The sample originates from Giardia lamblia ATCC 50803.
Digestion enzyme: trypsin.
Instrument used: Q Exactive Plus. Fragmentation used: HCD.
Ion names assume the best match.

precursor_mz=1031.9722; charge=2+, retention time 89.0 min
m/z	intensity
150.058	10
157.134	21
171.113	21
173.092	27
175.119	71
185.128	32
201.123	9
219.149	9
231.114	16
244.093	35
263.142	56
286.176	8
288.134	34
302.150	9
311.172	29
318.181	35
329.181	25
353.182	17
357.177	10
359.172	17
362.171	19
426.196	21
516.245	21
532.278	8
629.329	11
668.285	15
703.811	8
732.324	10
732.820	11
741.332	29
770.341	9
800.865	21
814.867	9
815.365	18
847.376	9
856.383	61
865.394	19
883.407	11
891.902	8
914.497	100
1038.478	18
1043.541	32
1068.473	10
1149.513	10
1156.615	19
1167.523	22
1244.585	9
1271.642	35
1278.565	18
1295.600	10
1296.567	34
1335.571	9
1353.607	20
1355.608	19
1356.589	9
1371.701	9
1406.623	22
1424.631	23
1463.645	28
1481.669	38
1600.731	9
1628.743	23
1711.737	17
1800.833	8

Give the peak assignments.
y1 +M 150.06, y2 +L 263.14, b3 +EGG 244.09, b4 +L 357.18, b10 1038.48, b11 +E 1167.52, b12 +E 1296.57, b13 +G 1353.61, b14 +A 1424.63, b15 +G 1481.67, b15^2 741.33, b16 +F 1628.74, b16^2 814.87, b17^2 +T 865.39, b18 +A 1800.83, b5-H2O 426.20, b8-H2O 770.34, b9-H2O 883.41, b11-H2O 1149.51, b12-H2O 1278.57, b13-H2O 1335.57, b13-H2O^2 668.29, b14-H2O 1406.62, b14-H2O^2 703.81, b15-H2O 1463.65, b15-H2O^2 732.32, b15-NH3^2 732.82, b17-H2O 1711.74, b17-H2O^2 856.38, b18-H2O^2 891.90, a4 329.18, a16 1600.73, int AL-CO 157.13, int GL 171.11, int TA 173.09, int AL 185.13, int LS 201.12, int TAL 286.18

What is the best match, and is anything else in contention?
EGGLSTNELHEEGAGFTALM
Confidence in the match: 0.99

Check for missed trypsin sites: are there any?
Missed sites: 0.

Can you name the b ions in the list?
b3, b4, b10, b11, b12, b13, b14, b15, b16, b17 and b18.